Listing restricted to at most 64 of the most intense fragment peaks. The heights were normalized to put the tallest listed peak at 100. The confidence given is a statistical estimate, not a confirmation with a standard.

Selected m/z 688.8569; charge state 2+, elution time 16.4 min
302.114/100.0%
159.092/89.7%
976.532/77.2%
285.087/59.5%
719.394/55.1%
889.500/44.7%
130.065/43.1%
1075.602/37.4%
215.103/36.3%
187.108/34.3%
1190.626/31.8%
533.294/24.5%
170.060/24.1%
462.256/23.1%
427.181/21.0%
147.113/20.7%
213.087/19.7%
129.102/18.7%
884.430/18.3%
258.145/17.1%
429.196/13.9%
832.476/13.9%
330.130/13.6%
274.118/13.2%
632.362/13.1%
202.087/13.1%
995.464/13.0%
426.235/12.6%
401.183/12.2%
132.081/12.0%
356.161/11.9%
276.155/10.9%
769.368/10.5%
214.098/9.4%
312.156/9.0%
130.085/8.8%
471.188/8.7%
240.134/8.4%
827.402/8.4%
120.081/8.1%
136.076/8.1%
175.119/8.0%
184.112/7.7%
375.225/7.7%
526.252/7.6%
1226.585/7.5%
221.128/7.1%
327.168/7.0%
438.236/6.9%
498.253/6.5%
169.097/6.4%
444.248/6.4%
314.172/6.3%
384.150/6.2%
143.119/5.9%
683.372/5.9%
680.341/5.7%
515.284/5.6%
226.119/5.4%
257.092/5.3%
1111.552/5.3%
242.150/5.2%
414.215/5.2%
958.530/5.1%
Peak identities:
129.102	y1-H2O
130.085	y1-NH3
147.113	y1
159.092	imm. W
169.097	internal VS-H2O
187.108	internal VS
215.103	internal DV
258.145	y2-H2O
274.118	a2
276.155	y2
302.114	b2
375.225	y3
401.183	b3
444.248	y4-H2O
462.256	y4
515.284	y5-H2O
533.294	y5
632.362	y6
680.341	precursor-NH3²⁺
719.394	y7
832.476	y8
889.500	y9
958.530	y10-H2O
976.532	y10
1075.602	y11
1190.626	y12
Top hit: WDVSGISVASVEK, secure
PTMs: none | Calculated mass: 1375.6983 Da | Measured neutral mass: 1375.699 Da | Order taken from the database: none

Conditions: Recorded for this sample: strain: H9c2. Proteolytic enzyme: trypsin. The peptide ions were fragmented by HCD.